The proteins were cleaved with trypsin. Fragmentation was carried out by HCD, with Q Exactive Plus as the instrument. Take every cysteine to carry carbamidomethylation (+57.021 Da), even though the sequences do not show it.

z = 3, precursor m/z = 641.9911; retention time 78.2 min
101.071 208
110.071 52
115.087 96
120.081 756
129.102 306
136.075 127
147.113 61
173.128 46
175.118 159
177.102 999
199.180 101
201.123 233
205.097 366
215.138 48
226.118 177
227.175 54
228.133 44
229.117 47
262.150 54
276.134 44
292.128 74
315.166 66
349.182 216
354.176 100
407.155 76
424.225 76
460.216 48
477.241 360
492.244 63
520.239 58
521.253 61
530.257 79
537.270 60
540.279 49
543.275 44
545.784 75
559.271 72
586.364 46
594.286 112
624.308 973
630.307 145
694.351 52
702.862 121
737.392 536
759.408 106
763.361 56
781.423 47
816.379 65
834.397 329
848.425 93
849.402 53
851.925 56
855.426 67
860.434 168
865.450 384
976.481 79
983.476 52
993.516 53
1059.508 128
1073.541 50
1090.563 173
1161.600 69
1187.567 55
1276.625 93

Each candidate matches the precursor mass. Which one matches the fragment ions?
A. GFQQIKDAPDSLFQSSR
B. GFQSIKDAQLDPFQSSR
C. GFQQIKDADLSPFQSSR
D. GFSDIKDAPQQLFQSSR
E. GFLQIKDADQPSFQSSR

D.

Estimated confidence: 99%
Peak annotations: 101.07 [imm. Q] | 120.08 [imm. F] | 175.12 [y(1)] | 177.10 [a(2)] | 201.12 [int. DI-CO] | 205.10 [b(2)] | 226.12 [int. PQ] | 229.12 [int. DI] | 262.15 [y(2)] | 276.13 [int. FQ] | 292.13 [b(3)] | 315.17 [int. KDA] | 349.18 [y(3)] | 354.18 [int. PQQ] | 407.16 [b(4)] | 424.23 [y(7)-H2O++] | 460.22 [y(4)-NH3] | 477.24 [y(4)] | 492.24 [a(5)] | 520.24 [b(5)] | 521.25 [b(10)-H2O++] | 530.26 [b(10)++] | 537.27 [y(9)-NH3++] | 545.78 [y(9)++] | 594.29 [b(11)++] | 624.31 [y(5)] | 630.31 [y(11)-NH3++] | 694.35 [y(12)-NH3++] | 702.86 [y(12)++] | 737.39 [y(6)] | 759.41 [y(13)++] | 763.36 [b(7)] | 816.38 [b(8)-H2O] | 834.40 [b(8)] | 848.43 [y(7)-NH3] | 851.93 [y(15)-NH3++] | 860.43 [y(15)++] | 865.45 [y(7)] | 976.48 [y(8)-NH3] | 993.52 [y(8)] | 1059.51 [b(10)] | 1073.54 [y(9)-NH3] | 1090.56 [y(9)] | 1161.60 [y(10)] | 1187.57 [b(11)] | 1276.63 [y(11)]